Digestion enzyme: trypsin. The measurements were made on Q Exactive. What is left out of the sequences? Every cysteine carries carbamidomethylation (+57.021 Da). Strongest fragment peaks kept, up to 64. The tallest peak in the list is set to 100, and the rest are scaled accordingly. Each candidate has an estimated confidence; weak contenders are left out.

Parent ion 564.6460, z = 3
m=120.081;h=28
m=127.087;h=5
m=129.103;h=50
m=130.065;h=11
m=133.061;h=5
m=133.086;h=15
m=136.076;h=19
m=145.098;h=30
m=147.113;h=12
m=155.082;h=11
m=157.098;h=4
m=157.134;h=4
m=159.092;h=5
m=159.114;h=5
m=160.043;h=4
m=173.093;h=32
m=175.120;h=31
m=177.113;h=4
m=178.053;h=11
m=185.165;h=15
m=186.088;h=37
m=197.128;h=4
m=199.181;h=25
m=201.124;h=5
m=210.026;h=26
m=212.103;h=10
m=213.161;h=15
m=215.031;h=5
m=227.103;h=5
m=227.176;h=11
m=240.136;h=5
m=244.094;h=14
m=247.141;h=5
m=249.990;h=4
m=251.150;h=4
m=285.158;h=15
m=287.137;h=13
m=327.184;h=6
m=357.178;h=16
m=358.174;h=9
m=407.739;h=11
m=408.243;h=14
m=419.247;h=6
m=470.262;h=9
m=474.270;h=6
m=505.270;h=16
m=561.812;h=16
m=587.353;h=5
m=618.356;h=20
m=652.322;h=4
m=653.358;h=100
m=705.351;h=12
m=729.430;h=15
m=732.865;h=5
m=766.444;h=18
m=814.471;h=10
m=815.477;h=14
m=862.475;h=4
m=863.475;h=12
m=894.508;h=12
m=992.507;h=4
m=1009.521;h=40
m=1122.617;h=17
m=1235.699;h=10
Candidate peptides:
1. ATGQVLIDQLPHMLR | 0.99
Molecular formula: C74H126N22O21S
Calculated mass: 1690.9189 Da
Mass error: -1.6 ppm
Bond coverage: 10 of 14
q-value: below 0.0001
Identified fragments: y(1) +R (175.120), y(3) +ML (419.247), y(5) +PH (653.358), y(5)++ (327.184), y(6) +L (766.444), y(7) +Q (894.508), y(8) +D (1009.521), y(8)++ (505.270), y(9) +I (1122.617), y(9)++ (561.812), y(10) +L (1235.699), y(10)++ (618.356), b(2) +AT (173.093), b(4) +GQ (358.174), y(8)-NH3 (992.507), b(2)-H2O (155.082), b(3)-H2O (212.103), a(2) (145.098), internal VL-CO (185.165), internal GQ (186.088), internal LI-CO (199.181), internal VL (213.161), internal LI (227.176), internal DQ (244.094), internal GQV (285.158), internal TGQ (287.137), internal IDQ (357.178), internal LIDQ (470.262)